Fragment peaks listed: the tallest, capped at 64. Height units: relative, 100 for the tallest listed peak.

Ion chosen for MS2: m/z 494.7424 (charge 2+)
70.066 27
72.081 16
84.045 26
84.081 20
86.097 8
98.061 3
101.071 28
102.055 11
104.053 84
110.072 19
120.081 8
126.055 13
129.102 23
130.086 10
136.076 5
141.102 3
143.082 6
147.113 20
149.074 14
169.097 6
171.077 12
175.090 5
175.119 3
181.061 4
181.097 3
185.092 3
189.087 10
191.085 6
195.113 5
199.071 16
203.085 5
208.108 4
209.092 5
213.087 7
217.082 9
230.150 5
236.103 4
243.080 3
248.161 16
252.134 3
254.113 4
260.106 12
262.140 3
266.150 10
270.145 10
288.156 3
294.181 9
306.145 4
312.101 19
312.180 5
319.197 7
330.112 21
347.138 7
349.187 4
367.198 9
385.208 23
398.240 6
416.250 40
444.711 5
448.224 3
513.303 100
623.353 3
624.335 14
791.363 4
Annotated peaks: 147.11 is y1; 248.16 is y2; 319.20 is y3; 416.25 is y4; 513.30 is y5; 217.08 is b2; 129.10 is y1-H2O; 130.09 is y1-NH3; 230.15 is y2-H2O; 398.24 is y4-H2O; 623.35 is y6-H2O; 624.34 is y6-NH3; 312.18 is y6-H2O++; 199.07 is b2-H2O; 330.11 is b3-H2O; 102.06 is a1; 189.09 is a2; 141.10 is int(PA-CO); 169.10 is int(PA); 195.11 is int(PP); 252.13 is int(PAT-H2O); 260.11 is int(MQ); 266.15 is int(PPA); 270.15 is int(PAT); 347.14 is int(SMQ); 367.20 is int(PPAT); 70.07 is Imm-P; 84.05 is Imm-E-H2O; 84.08 is Imm-K-NH3; 101.07 is Imm-Q; 104.05 is Imm-M
Plausible peptides: {"ESMQPPATK": "99%"}
PTMs: none | Chemical formula: C41H69N11O15S | Precursor error: +0.7 ppm | Explained intensity: 71% | Backbone bonds with an ion: 6 of 8 | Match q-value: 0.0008 | Protein's organism: Staphylococcus aureus

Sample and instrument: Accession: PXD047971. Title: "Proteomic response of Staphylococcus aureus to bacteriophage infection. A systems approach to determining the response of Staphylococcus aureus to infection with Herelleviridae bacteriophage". Source organism: Staphylococcus aureus. Sample details: strain: SA191REV (sequence type 239); material: cells; medium: LB. The enzyme used for digestion was trypsin. Measured on Q Exactive HF.